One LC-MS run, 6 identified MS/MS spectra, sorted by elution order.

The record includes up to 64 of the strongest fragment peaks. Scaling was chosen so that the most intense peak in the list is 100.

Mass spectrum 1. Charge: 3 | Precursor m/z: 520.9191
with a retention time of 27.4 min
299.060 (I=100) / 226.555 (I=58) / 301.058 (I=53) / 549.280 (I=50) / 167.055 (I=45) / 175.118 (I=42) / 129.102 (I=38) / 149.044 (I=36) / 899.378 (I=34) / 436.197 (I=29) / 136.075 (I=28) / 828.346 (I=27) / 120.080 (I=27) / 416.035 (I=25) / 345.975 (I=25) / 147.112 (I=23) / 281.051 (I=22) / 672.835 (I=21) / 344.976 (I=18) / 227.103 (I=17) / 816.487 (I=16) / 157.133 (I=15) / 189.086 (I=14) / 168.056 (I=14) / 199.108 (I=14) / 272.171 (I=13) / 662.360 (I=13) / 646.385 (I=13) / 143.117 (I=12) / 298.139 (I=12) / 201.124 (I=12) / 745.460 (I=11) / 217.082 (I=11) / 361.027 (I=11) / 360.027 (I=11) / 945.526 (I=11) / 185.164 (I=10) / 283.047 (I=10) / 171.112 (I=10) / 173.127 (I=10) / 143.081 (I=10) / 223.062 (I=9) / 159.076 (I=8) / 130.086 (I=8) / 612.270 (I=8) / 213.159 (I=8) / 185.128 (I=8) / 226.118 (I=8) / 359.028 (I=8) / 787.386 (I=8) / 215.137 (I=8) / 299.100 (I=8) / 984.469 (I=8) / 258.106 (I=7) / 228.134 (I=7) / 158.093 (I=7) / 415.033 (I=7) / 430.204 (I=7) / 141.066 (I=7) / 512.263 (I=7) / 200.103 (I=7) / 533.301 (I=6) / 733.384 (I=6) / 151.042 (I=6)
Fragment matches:
175.118 y1
436.197 y3
549.280 y4
662.360 y5
672.835 y12++
217.082 b2
430.204 b4
828.346 b8
899.378 b9
158.093 y1-NH3
189.086 a2
Putative IDs: {"SEGRPGEDAILTC[+57.0215]R": "99%"}
PTMs: carbamidomethylation on C13; Elemental formula: C62H105N21O24S

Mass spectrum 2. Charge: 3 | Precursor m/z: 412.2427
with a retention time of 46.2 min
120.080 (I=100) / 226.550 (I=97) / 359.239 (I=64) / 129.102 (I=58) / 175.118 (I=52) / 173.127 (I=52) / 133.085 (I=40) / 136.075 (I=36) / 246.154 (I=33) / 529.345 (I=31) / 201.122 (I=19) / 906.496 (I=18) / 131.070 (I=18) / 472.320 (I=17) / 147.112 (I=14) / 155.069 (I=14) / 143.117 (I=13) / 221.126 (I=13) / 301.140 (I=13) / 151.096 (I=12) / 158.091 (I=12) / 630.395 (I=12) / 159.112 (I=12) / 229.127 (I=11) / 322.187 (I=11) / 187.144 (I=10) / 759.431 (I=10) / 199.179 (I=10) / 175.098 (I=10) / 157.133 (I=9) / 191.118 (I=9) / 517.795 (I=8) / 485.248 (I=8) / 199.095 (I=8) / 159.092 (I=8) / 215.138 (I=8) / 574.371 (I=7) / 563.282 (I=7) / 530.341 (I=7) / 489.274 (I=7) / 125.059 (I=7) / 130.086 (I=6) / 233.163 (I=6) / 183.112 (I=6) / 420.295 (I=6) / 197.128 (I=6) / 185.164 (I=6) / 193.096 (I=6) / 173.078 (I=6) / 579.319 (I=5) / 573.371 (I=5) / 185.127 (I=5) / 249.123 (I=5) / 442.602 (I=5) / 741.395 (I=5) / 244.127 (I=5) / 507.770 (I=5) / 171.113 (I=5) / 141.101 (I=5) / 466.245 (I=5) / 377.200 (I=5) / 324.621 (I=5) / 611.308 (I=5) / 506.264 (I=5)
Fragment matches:
175.118 y1
246.154 y2
359.239 y3
472.320 y4
529.345 y5
630.395 y6
759.431 y7
906.496 y8
517.795 y9++
201.122 b2
158.091 y1-NH3
229.127 y2-NH3
183.112 b2-H2O
173.127 a2
143.117 internal-GL-CO
157.133 internal-LA-CO
171.113 internal-GL
185.127 internal-LA
120.080 F immonium
Putative IDs: {"TVKFETGLLAR": "99%"}
PTMs: none; Elemental formula: C56H95N15O16

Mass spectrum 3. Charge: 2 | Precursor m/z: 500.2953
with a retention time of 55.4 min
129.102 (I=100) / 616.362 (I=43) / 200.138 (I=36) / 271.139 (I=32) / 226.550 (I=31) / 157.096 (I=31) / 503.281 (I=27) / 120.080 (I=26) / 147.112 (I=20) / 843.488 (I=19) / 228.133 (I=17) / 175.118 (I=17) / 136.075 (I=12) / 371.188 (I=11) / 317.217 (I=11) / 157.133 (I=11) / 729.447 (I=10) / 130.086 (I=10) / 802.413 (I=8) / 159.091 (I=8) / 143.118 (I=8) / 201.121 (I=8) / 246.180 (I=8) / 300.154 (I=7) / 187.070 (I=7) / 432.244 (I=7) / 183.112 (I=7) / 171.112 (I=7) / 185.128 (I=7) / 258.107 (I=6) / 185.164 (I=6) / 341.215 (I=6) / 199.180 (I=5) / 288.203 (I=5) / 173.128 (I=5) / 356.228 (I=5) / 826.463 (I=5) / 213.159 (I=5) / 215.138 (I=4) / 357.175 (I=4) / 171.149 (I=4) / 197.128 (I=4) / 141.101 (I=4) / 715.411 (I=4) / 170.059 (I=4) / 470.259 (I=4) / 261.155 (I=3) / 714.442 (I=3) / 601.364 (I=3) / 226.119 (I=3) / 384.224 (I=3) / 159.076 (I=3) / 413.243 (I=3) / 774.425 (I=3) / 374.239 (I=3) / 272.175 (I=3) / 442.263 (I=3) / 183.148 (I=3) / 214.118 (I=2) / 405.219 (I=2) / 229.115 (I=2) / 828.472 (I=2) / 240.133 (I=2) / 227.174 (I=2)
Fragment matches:
147.112 y1
246.180 y2
317.217 y3
432.244 y4
503.281 y5
616.362 y6
729.447 y7
843.488 y8
157.096 b2
271.139 b3
384.224 b4
130.086 y1-NH3
826.463 y8-NH3
413.243 y8-H2O++
129.102 a2
356.228 a4
143.118 internal-AV-CO
157.133 internal-LA-CO
159.076 internal-AD-CO
171.112 internal-AV
185.128 internal-LA
187.070 internal-AD
199.180 internal-IL-CO
200.138 internal-NI-CO
214.118 internal-VN
227.174 internal-IL
228.133 internal-NI
258.107 internal-ADA
300.154 internal-LAD
341.215 internal-NIL
357.175 internal-ADAV
371.188 internal-LADA
Putative IDs: {"GVNILADAVK": "99%"}
PTMs: none; Elemental formula: C44H78N12O14

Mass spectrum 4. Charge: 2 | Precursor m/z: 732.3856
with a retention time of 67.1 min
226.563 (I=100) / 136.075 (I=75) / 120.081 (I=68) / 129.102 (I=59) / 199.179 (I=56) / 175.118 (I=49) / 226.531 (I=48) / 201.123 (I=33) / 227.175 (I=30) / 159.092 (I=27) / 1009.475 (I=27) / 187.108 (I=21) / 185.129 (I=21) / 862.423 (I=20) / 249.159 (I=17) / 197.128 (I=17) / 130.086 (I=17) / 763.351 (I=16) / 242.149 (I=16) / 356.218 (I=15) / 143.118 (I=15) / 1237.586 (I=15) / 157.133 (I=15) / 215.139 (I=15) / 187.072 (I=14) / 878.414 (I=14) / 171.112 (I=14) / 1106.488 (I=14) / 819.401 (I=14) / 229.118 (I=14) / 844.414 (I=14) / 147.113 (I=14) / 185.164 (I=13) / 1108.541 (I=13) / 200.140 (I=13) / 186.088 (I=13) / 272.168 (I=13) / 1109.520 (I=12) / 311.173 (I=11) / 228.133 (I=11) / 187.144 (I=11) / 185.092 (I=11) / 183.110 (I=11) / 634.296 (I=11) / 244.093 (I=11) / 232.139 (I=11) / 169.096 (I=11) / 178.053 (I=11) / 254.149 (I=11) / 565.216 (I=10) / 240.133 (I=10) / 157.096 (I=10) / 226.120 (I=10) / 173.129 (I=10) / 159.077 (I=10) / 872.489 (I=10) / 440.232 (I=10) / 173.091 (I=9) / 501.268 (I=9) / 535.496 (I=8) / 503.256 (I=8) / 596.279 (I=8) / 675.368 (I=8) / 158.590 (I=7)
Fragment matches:
147.113 y1
634.296 y6
763.351 y7
862.423 y8
1009.475 y9
1108.541 y10
1237.586 y11
227.175 b2
356.218 b3
129.102 y1-H2O
130.086 y1-NH3
844.414 y8-H2O
199.179 a2
120.081 F immonium
Putative IDs: {"LIEVFVEGTEAEK": "99%"}
PTMs: none; Elemental formula: C66H106N14O23

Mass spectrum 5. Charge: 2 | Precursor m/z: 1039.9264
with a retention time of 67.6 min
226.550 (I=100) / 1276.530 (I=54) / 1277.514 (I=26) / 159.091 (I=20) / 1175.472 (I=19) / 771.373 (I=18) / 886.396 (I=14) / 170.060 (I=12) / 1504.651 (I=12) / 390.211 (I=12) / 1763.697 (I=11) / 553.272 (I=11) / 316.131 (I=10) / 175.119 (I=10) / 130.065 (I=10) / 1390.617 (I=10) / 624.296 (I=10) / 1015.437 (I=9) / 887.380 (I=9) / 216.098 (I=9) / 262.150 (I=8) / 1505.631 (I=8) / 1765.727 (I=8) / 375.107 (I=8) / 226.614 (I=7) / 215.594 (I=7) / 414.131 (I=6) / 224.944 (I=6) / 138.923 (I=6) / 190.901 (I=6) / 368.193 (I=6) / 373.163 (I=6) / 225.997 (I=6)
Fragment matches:
175.119 y1
262.150 y2
390.211 y4
553.272 y5
771.373 y7
886.396 y8
1015.437 y9
1175.472 y10
1276.530 y11
1504.651 y13
1763.697 y16
316.131 b2
216.098 internal-GAS
159.091 W immonium
Putative IDs: {"WEDGSDITC[+57.0215]EDFAYGASR": "99%"}
PTMs: carbamidomethylation on C9; Elemental formula: C88H123N23O34S

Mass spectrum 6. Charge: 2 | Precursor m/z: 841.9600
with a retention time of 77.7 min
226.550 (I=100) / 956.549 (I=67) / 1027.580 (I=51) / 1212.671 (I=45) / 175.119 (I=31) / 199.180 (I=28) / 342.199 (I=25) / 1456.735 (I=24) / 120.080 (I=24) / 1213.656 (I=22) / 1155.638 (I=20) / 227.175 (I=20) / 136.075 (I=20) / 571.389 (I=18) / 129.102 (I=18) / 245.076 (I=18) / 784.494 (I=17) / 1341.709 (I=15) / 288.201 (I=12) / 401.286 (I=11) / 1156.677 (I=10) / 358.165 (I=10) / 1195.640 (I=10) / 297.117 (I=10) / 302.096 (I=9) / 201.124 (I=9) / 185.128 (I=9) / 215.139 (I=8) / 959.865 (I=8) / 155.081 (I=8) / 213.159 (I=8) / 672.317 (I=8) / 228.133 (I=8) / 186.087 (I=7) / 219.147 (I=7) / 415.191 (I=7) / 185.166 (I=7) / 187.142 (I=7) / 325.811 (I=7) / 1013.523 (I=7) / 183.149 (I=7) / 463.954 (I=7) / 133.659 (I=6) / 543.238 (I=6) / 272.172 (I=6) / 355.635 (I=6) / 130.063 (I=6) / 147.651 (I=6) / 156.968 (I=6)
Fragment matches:
175.119 y1
288.201 y2
401.286 y3
571.389 y5
784.494 y7
956.549 y9
1027.580 y10
1155.638 y11
1212.671 y12
227.175 b2
342.199 b3
1195.640 y12-NH3
199.180 a2
186.087 internal-QG
Putative IDs: {"LLDQGQAGDNVGLLLR with an M+1 precursor": "90%"}
PTMs: none; Elemental formula: C72H124N22O24

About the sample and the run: Experimental condition: material: tomb wall material. Protein digestion was performed with trypsin. Mass spectrometer: Orbitrap Exploris 480.